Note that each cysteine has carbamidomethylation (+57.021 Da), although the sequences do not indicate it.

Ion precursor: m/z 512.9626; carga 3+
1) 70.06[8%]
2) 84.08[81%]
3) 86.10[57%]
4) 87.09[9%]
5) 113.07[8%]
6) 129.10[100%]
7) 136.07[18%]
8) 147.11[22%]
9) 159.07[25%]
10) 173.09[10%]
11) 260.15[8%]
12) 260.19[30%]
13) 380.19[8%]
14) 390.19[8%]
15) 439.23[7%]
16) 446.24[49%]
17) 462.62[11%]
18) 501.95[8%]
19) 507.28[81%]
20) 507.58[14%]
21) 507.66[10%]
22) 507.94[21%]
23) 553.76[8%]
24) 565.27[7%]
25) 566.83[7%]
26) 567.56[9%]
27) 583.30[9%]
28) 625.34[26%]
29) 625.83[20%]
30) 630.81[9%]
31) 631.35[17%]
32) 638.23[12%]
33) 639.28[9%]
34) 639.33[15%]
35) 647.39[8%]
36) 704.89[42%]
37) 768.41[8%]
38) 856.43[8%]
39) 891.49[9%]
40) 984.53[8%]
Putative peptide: KFELKPEEYILK (prob. 99%)
Mods: none
Elemental formula: C74H117N15O20
Mass error: +3.9 ppm
Explained intensity: 63%
Backbone bonds with an ion: 6 of 11
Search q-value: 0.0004
Neutral mass: 1535.866 Da
Stretches of unproven order: L4-K5, P6-I10
Marked peaks:
ion	m/z
y1-H2O	129.10
imm K-NH3	84.08
p-NH3(3+)	507.28
imm L/I	86.10
y7(2+)	446.24
y11(2+)	704.89
y2	260.19
y1	147.11
y10(2+)	631.35
b10(2+)	639.33
y7	891.49
imm P	70.06
y9(2+)	566.83

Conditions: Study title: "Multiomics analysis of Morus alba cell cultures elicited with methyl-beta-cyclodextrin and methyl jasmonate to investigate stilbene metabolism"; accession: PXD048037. Organism: Morus alba. Sample conditions: material: suspension culture cells; extract: total protein, phenol extraction, tryptic digest. The protease here was trypsin. Note that the data were acquired on 6550 iFunnel Q-TOF LC/MS with CID fragmentation.